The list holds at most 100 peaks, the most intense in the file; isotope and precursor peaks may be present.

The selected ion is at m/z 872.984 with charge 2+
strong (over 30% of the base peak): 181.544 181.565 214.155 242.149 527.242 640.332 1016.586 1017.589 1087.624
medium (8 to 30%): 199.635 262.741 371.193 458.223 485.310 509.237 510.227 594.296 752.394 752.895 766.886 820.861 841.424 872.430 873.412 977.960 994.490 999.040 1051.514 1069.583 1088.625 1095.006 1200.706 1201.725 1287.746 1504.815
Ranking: {"(cam)-ALESSIAPIVIFASNR": "40%"}
Peaks accounted for: 214.16 -> a2, 242.15 -> b2, 371.19 -> b3, 458.22 -> b4, 527.24 -> b5-H2O, 594.30 -> y5, 640.33 -> b6-H2O, 1016.59 -> y9, 1017.59 -> y9 isotope, 1087.62 -> y10, 1088.63 -> y10 isotope, 1200.71 -> y11, 1287.75 -> y12

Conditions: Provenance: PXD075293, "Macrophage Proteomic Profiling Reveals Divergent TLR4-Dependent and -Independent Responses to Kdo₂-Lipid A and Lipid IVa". Organism: Mus musculus. Experimental condition: strain: immortalized bone-marrow-derived macrophages (iBMDM); material: cells; genotype: wild type; treatment: Pam3CSK4 priming then transfected Kdo2-lipid A (double stimulation); time: 6 h priming then 24 h transfection. The digestion used trypsin. The instrument in this experiment was LTQ Orbitrap Elite; ions were fragmented by HCD.